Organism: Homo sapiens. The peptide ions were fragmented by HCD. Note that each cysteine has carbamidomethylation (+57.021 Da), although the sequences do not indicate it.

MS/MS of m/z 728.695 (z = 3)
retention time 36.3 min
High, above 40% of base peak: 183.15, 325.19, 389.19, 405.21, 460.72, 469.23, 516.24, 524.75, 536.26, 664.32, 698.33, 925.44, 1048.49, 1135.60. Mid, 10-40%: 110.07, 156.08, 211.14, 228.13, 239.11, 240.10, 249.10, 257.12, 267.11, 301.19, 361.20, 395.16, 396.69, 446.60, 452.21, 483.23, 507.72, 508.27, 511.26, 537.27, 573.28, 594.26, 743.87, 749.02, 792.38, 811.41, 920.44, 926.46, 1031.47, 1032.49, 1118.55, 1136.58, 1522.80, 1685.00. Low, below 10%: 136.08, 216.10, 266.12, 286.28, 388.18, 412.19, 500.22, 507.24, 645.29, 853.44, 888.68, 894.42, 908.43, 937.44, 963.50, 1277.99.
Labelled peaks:
156.08  y1
412.19  y3
483.23  y4
698.33  y6
811.41  y7
925.44  y8
1135.60  y10
389.19  b4
536.26  b5
664.32  b6
792.38  b7
396.69  b7^2
920.44  b8
460.72  b8^2
1048.49  b9
524.75  b9^2
573.28  b10^2
266.12  y2-18
267.11  y2-17
395.16  y3-17
594.26  y5-17
908.43  y8-17
511.26  y9-17^2
1118.55  y10-17
388.18  b7-17^2
452.21  b8-17^2
1031.47  b9-17
516.24  b9-17^2
361.20  a4
508.27  a5
183.15  int(PL-28)
211.14  int(PL)
216.10  int(SQ)
228.13  int(LN)
257.12  int(QQ)
325.19  int(PLN)
110.07  imm H
Candidates:
#1 PGPHFQQQQPLNLSQAQQH via the M+1 peak, 0.90
Calculated mass: 2182.0668 Da | Bonds covered: 13 of 18 | Species: Homo sapiens